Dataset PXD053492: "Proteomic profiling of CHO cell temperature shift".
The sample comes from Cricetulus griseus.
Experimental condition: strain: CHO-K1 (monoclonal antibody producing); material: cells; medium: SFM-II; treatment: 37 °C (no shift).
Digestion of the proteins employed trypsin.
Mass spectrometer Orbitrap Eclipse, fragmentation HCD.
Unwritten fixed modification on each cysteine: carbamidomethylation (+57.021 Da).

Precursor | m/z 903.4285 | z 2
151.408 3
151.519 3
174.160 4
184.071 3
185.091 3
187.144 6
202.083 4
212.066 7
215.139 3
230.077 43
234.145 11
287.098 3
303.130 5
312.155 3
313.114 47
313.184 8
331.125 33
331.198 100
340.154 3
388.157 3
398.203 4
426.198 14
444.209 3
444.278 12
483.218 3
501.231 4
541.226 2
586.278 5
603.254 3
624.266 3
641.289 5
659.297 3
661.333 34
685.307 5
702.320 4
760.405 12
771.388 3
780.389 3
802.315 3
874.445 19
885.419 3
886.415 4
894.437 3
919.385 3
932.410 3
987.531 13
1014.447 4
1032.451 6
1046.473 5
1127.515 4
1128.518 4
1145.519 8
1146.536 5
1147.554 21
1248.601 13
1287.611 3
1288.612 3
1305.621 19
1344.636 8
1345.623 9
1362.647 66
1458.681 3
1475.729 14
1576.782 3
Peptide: NDTLGGTCLNVGCIPSK (0.99)
Molecular formula: C73H124N22O27S2 | Calculated monoisotopic mass: 1804.8448 Da | Precursor mass error: -1.3 ppm | Cleavages seen: 13 of 16 | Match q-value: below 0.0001 | Protein match: Dihydrolipoyl dehydrogenase, mitochondrial (DLD, Q8CIZ7) | Measured neutral mass: 1804.842 Da | Order not fixed by the main ion series: N1-D2, G12-C13, S16-K17
Peak annotations: 234.145 -> y2, 331.198 -> y3, 444.278 -> y4, 661.333 -> y6, 760.405 -> y7, 874.445 -> y8, 987.531 -> y9, 1147.554 -> y10, 1248.601 -> y11, 1305.621 -> y12, 1362.647 -> y13, 1475.729 -> y14, 1576.782 -> y15, 230.077 -> b2, 331.125 -> b3, 444.209 -> b4, 501.231 -> b5, 659.297 -> b7, 932.410 -> b9, 1046.473 -> b10, 1145.519 -> b11, 313.184 -> y3-H2O, 1287.611 -> y12-H2O, 1288.612 -> y12-NH3, 1344.636 -> y13-H2O, 1345.623 -> y13-NH3, 1458.681 -> y14-NH3, 780.389 -> y15-NH3^2, 212.066 -> b2-H2O, 313.114 -> b3-H2O, 426.198 -> b4-H2O, 483.218 -> b5-H2O, 541.226 -> b6-NH3, 641.289 -> b7-H2O, 802.315 -> b8-NH3, 1127.515 -> b11-H2O, 202.083 -> a2, 303.130 -> a3, 894.437 -> precursor-H2O^2, 185.091 -> int PS, 187.144 -> int TL-CO, 215.139 -> int TL, 1128.518 -> b11-H2O M+1